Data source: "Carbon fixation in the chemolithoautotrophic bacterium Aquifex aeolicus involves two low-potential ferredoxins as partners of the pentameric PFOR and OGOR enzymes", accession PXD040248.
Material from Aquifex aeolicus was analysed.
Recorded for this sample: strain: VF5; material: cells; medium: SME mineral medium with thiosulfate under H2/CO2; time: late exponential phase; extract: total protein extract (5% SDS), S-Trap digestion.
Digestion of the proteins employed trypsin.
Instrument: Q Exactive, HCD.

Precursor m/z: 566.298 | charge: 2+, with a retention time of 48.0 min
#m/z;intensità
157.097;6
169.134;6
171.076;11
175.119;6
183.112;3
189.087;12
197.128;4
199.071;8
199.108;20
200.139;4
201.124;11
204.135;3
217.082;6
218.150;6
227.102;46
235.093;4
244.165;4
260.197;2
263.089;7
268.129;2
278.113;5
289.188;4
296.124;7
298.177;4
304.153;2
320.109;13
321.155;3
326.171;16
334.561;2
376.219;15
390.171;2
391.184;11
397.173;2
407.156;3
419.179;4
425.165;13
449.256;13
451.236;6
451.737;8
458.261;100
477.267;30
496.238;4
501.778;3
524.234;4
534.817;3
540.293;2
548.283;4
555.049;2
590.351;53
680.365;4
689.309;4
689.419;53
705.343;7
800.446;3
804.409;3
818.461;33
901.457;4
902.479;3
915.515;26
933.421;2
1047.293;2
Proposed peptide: ESPEVLTSAAK, 99%
Explained intensity: 74%
Bonds covered: 9 of 10
Fragment annotation: y2 218.150 | y3 289.188 | y4 376.219 | y5 477.267 | y6 590.351 | y7 689.419 | y8 818.461 | y9 915.515 | y9²⁺ 458.261 | y10²⁺ 501.778 | b2 217.082 | y2-H2O 200.139 | y2-NH3 201.124 | y8-H2O 800.446 | y9-H2O²⁺ 449.256 | b2-H2O 199.071 | b3-H2O 296.124 | b4-H2O 425.165 | b5-H2O 524.234 | a2 189.087 | internal-PE-CO 199.108 | internal-PE 227.102 | internal-PEV 326.171